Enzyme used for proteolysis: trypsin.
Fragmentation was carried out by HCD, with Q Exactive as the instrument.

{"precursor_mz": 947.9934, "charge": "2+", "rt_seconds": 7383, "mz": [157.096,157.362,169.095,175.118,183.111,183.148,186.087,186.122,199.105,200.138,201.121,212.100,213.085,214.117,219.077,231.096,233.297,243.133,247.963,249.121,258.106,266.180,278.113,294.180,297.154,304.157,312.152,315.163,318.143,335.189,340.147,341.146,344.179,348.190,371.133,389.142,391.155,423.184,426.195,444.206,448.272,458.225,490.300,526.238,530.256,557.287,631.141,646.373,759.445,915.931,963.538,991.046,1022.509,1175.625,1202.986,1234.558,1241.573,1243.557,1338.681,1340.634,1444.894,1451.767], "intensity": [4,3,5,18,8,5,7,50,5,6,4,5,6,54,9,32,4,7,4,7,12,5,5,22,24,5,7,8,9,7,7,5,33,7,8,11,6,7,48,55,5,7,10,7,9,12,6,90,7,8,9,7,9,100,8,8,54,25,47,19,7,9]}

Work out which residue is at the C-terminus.
The residue is lysine (K).

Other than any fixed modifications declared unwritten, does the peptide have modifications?
Modifications to report: none.

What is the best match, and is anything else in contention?
NVTEIYPDGFLPTITSK
Match probability: 0.99

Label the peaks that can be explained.
  183.11 int VT-18
  186.12 a2
  199.11 int PT
  201.12 int VT
  213.09 int PD
  214.12 b2
  231.10 int TE
  243.13 int EI
  297.15 b3-18
  315.16 b3
  335.19 y3
  344.18 int TEI
  426.20 b4-18
  444.21 b4
  448.27 y4
  530.26 int PDGFL
  557.29 b5
  646.37 y6
  963.54 y9
  1175.63 y11
  1338.68 y12
  1451.77 y13

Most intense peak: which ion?
The peak at m/z 1175.625 comes from y11, that is, the last 11 residues (PDGFLPTITSK), charge 1+.

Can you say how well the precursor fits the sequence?
Referenced to the computed m/z of 947.9935, the error is -0.1 ppm.

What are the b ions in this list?
b2, b3, b4 and b5.

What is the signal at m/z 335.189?
For m/z 335.189, the assignment is y3: the last 3 residues (TSK), charge 1+.